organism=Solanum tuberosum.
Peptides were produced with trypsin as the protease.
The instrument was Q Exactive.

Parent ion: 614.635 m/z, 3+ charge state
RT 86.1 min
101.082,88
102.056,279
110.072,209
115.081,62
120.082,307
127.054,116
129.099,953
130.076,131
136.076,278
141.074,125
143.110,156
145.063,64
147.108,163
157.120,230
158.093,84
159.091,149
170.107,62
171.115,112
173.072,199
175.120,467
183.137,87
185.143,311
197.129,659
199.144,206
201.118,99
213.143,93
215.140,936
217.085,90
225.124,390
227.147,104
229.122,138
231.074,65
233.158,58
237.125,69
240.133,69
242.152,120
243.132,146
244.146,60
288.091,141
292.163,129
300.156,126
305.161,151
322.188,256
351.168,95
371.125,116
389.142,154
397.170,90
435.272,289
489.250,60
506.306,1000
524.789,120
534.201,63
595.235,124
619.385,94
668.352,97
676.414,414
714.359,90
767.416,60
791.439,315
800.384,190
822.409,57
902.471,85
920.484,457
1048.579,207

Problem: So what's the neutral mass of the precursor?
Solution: 1840.883 Da. Working: subtract the proton mass 1.00728 from the m/z, then multiply by 3.

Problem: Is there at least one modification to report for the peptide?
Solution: Nope.

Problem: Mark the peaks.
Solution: 175.120 y1, 322.188 y2, 435.272 y3, 506.306 y4, 619.385 y5, 676.414 y6, 791.439 y7, 920.484 y8, 1048.579 y9, 524.789 y9 2+, 714.359 y12 2+, 800.384 y14 2+, 243.132 b2, 300.156 b3, 158.093 y1-NH3, 305.161 y2-NH3, 902.471 y8-H2O, 225.124 b2-H2O, 397.170 b4-H2O, 102.056 a1, 215.140 a2, 242.152 internal GIA, 292.163 internal YK, 120.082 Imm-F, 136.076 Imm-Y

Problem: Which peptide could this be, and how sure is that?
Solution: ELGDDTYKEDGIALFR
P(correct): 99%

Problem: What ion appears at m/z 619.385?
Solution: Peak m/z 619.385 -> y5: the last 5 residues (IALFR), charge 1+.

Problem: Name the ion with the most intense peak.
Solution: m/z: 506.306 | Ion: y4 | Description: the last 4 residues (ALFR), charge 1+